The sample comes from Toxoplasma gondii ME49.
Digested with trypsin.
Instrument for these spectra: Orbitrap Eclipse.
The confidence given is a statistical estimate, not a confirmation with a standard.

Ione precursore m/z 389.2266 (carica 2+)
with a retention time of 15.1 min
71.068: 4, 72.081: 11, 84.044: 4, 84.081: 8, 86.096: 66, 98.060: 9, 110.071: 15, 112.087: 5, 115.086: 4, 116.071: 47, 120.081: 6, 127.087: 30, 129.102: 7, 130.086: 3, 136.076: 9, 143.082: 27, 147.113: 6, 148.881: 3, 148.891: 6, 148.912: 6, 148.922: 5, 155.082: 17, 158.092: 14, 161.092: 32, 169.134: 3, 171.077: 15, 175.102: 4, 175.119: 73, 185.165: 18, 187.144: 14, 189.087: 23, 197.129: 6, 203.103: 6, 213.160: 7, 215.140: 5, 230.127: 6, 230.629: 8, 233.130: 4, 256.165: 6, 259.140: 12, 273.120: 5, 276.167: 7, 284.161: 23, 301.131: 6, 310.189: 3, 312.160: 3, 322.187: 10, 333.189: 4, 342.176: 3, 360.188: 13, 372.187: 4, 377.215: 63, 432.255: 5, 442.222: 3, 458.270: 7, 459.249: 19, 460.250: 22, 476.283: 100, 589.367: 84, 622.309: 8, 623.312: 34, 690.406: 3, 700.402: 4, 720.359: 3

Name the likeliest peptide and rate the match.
1. STLVTTR: confident, 99%

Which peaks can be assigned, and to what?
175.119: y1 | 276.167: y2 | 377.215: y3 | 476.283: y4 | 589.367: y5 | 189.087: b2 | 158.092: y1-NH3 | 259.140: y2-NH3 | 360.188: y3-NH3 | 458.270: y4-H2O | 171.077: b2-H2O | 284.161: b3-H2O | 161.092: a2 | 185.165: internal LV-CO | 187.144: internal TL-CO | 197.129: internal TL-H2O | 203.103: internal TT | 213.160: internal LV | 215.140: internal TL | 72.081: immonium V | 86.096: immonium L/I | 112.087: immonium R-NH3

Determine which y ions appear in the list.
y1, y2, y3, y4 and y5.

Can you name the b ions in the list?
b2.

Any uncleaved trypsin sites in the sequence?
It has none.

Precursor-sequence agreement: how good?
The calculated m/z equals 389.2269; accordingly, the error equals -0.7 ppm.